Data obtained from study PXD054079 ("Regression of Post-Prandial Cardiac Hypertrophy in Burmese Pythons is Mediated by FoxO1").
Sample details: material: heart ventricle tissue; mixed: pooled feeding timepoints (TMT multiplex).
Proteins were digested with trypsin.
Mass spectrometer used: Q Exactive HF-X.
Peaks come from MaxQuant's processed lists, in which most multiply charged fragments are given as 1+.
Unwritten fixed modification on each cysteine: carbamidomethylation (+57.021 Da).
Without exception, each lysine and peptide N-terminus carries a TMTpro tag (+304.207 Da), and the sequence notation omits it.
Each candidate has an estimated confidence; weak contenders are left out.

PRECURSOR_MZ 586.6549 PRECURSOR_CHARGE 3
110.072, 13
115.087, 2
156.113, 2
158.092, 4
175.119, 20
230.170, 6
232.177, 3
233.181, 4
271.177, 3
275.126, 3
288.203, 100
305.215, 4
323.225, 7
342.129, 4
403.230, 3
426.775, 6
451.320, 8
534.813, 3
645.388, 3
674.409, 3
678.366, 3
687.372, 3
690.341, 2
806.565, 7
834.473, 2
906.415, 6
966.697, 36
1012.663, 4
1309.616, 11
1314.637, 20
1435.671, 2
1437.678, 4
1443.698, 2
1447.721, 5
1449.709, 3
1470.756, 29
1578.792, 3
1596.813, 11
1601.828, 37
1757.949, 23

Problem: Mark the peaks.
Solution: y(1)+ 175.119 | y(2)+ 288.203 | y(3)+ 403.230 | y(6)+ 690.341 | y(8)+ 906.415 | b(2)++ 426.775 | b(4)++ 534.813 | b(7)++ 678.366 | b(8)+ 1470.756 | y(1)-NH3+ 158.092 | y(2)-NH3+ 271.177 | parent+ 1757.949 | tag ion 305.215

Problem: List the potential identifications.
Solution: KDSETGEN(+0.98)IR
Reliability: very strong, 99%

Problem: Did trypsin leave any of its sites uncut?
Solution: Yes, 1: after K1.

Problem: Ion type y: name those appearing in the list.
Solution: y1, y2, y3, y6 and y8.

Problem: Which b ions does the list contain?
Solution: b2, b4, b7 and b8.